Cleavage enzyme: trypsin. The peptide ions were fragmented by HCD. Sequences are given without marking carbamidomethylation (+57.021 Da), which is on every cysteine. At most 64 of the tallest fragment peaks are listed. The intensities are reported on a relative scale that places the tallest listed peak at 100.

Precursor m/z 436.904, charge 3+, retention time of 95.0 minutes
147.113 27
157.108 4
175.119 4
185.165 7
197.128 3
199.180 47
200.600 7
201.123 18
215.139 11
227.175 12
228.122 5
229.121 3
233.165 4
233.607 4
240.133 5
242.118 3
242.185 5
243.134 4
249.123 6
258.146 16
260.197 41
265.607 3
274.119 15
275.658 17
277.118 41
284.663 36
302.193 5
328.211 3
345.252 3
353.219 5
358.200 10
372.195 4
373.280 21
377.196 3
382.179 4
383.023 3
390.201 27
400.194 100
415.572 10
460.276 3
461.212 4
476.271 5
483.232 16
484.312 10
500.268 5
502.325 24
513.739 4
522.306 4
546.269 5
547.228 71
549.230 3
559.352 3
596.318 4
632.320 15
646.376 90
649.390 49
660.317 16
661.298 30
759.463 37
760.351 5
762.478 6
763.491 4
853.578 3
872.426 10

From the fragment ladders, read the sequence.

The precursor has m/z 436.904 and charge 3+, which gives a neutral mass of 1307.690 Da.

y series | from C-terminus | start H2O + H+ (19.018):
y1 147.113: +128.095 = K
y2 260.197: +113.084 = L/I
y3 373.280: +113.083 = L/I
y4 502.325: +129.045 = E
y5 649.390: +147.065 = F
y6 762.478: +113.088 = L/I
Delta (MH+ - last y): 546.22 = a gap (residues unknown)

b ladder (N-terminus first), start = proton (1.007):
b? 400.194: +399.187 = a gap (residues unknown)
b? 547.228: +147.034 = M(+15.99)
b? 660.317: +113.089 = L/I

Partial sequence: <gap 399.187>M[+15.9949]LFELLK. Read L as L or I.

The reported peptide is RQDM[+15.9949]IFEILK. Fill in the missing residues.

399.187 Da is RQD, whose residues add up to 399.187.
The whole peptide comes to 1307.691 Da, against 1307.690 measured.

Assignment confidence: 99%
Matched peaks:
147.113	y1
199.180	internal IL-CO
200.600	b3++
215.139	internal EI-CO
227.175	internal IL
242.185	y2-H2O
243.134	internal EI
249.123	internal FE-CO
260.197	y2
265.607	b4-NH3++
274.119	b4++
277.118	internal FE
372.195	a3
373.280	y3
382.179	b3-H2O
390.201	internal IFE
400.194	b3
415.572	precursor-CH4SO+++
483.232	b4-CH4SO
484.312	y4-H2O
502.325	y4
547.228	b4
596.318	b5-CH4SO
632.320	a5
649.390	y5
660.317	b5
762.478	y6
872.426	b7-CH4SO